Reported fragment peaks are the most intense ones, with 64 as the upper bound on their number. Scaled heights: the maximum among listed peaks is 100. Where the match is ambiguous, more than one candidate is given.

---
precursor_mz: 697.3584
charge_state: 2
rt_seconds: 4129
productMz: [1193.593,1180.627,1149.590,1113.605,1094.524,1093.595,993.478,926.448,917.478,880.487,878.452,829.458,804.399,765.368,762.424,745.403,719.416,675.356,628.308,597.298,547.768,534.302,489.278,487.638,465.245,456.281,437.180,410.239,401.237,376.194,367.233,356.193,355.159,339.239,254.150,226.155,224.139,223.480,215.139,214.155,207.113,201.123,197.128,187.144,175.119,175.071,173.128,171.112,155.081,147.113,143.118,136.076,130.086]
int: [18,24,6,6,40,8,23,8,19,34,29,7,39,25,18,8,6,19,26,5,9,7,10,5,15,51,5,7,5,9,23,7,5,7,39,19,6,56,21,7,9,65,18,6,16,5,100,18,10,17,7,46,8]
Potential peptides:
1) SLVTDLHYNGFK [0.99]
Elemental formula: C64H96N16O19
Theoretical neutral mass: 1392.7038 Da
Matched intensity: 43%
Backbone bonds with an ion: 8 of 11
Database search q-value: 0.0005
Protein: Alpha-glucosidase 2 (KK1_032309, A0A151RUB9)
Position in protein: 270-281
Taxon: Cajanus cajan
Identified fragments: {"130.086": "y1-NH3", "136.076": "imm. Y", "147.113": "y1", "173.128": "a2", "201.123": "b2", "401.237": "b4", "465.245": "y4", "547.768": "y9 2+", "597.298": "y10 2+", "628.308": "y5", "765.368": "y6", "878.452": "y7", "993.478": "y8", "1094.524": "y9", "1193.593": "y10"}
Apparently also in the isolation window: SDDC[Carbamidomethyl]IEWLNSR (2+), giving y1 175.119, y3 376.194, y4 489.278, y5 675.356, y6 804.399, y7 917.478

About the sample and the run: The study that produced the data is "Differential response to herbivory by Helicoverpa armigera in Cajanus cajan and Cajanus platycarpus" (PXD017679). The biological source of the sample is Cajanus cajan. Conditions of this sample: material: leaf. The peptides result from digestion with trypsin. MS used: Q Exactive HF.